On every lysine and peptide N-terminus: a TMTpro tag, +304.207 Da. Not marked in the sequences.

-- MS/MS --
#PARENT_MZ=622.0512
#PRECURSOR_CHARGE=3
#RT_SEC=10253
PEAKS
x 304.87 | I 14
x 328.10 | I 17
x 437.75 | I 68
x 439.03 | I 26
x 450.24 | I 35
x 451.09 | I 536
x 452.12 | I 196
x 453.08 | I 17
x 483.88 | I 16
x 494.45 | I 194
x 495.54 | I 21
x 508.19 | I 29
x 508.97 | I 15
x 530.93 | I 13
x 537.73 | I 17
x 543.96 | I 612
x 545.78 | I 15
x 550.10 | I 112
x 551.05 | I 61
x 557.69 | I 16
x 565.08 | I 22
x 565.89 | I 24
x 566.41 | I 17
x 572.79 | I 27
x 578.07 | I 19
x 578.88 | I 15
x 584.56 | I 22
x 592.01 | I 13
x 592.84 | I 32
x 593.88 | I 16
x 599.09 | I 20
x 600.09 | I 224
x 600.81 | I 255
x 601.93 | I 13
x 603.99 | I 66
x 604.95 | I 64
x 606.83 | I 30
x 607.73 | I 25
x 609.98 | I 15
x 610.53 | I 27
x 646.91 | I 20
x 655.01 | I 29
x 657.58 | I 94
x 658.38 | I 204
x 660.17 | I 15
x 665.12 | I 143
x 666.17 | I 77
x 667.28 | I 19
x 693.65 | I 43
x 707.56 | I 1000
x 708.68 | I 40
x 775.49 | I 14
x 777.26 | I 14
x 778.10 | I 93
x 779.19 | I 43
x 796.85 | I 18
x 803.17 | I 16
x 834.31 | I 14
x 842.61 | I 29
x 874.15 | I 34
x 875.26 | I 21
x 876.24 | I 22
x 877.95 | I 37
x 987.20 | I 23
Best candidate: IAAGADAIVLDVK - firm
Elemental formula: C72[13C]14H148N16[15N]4O24; Calculated monoisotopic mass: 1863.1326 Da; Bonds covered: 6 of 12; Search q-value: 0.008
Explained peaks:
451.09	y1
550.10	y2
665.12	y3
778.10	y4
874.15	b7
437.75	b7(2+)
987.20	b8
494.45	b8(2+)
543.96	b9(2+)
600.81	b10(2+)
658.38	b11(2+)
707.56	b12(2+)
599.09	b4-H2O
452.12	y1 13C
666.17	y3 13C
779.19	y4 13C
875.26	b7 13C

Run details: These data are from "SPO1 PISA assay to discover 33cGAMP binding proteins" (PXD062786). Origin (species): Bacillus phage SPO1. Conditions of this sample: material: phage-infected cell lysate; extract: soluble protein after heat treatment (PISA); multiplexed conditions: buffer control, 3′3′-cGAMP 200 µM, 3′3′-cGG 200 µM; heat gradient 48–58 °C. Protein digestion was performed with trypsin. Tandem mass spectra were obtained on Orbitrap Eclipse by means of CID fragmentation. Low-resolution MS/MS; allow 0.5 m/z on fragment masses.